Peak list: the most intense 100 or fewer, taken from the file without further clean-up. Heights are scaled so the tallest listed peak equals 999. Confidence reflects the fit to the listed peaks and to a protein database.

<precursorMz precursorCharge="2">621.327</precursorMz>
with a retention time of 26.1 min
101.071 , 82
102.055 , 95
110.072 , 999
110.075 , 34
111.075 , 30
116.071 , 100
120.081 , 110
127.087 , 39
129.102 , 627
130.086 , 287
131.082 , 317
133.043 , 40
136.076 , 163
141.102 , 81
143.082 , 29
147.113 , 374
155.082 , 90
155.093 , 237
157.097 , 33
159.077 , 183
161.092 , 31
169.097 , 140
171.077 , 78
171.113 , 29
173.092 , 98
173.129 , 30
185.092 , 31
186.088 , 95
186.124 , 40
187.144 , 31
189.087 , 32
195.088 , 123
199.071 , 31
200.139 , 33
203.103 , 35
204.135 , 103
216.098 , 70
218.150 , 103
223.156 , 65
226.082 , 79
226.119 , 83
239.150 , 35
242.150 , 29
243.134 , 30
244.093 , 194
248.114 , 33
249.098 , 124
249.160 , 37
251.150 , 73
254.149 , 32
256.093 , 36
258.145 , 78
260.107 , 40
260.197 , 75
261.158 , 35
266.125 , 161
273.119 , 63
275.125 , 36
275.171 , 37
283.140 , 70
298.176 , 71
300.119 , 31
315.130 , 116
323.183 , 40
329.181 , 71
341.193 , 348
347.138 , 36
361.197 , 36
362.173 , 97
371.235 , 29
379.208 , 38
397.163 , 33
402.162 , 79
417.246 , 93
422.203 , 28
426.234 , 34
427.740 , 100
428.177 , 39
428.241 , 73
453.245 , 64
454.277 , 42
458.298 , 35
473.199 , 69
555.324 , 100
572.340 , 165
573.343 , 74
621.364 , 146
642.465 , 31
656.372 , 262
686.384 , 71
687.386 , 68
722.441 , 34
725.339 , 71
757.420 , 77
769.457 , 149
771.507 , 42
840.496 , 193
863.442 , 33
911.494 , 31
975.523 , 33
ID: SANEAITTLHGK, 99%
Modified residues: none; Elemental formula: C52H88N16O19; Explained intensity: 48%; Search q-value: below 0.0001; Protein match: RNA-binding protein 45 (Rbm45, Q8BHN5); Protein positions: 439-450; Residues the ladder does not order: S1-A2
Peak assignments:
ion	m/z
E immonium	102.06
H immonium	110.07
H immonium iso1	111.08
y1-18	129.10
y1-17	130.09
a2	131.08
y1	147.11
b2	159.08
y2-18	186.12
y2	204.14
b3-17	256.09
b3	273.12
ANE internal	315.13
y3-18	323.18
y3	341.19
b4	402.16
TTLH internal	453.25
y4	454.28
b5	473.20
y5	555.32
y6	656.37
y7	769.46
y8	840.50

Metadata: The analysed material came from Mus musculus. The sample: fraction: SAX fraction pH 11. Proteins were digested with trypsin. The technique used to fragment the peptides was HCD.